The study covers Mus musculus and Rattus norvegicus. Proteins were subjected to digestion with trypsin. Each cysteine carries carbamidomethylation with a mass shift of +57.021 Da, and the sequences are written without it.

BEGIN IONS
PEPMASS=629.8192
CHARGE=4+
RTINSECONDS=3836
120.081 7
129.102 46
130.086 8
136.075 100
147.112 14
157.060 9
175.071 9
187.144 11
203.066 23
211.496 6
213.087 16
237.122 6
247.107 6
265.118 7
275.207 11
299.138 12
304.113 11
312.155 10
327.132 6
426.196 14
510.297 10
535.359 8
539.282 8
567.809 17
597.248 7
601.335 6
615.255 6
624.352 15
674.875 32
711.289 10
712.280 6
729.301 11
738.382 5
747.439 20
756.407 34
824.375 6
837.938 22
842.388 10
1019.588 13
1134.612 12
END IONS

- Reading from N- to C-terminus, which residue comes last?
  K (lysine).

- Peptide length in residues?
  Residues: 22.

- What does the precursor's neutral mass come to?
  2515.248 Da [(m/z − 1.00728) × 4].

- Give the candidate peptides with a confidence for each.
  - SDTPDVNIYYTLDGSKPDFLKK (high)

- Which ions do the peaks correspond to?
  120.081 → immonium F
129.102 → y(1)-H2O
130.086 → y(1)-NH3
136.075 → immonium Y
147.112 → y(1)
175.071 → a(2)
203.066 → b(2)
213.087 → int PD
237.122 → int YT-CO
247.107 → int YT-H2O
265.118 → int YT
275.207 → y(2)
299.138 → int YY-CO
304.113 → b(3)
312.155 → int PDV
327.132 → int YY
426.196 → int PDVN
510.297 → y(9)^2
535.359 → y(4)
539.282 → int PDVNI
567.809 → y(10)^2
597.248 → b(6)-H2O
601.335 → int PDFLK
615.255 → b(6)
624.352 → y(11)^2
674.875 → y(12)^2
711.289 → b(7)-H2O
712.280 → b(7)-NH3
729.301 → b(7)
738.382 → y(19)^3
747.439 → y(6)
756.407 → y(13)^2
824.375 → b(8)-H2O
837.938 → y(14)^2
842.388 → b(8)
1019.588 → y(9)
1134.612 → y(10)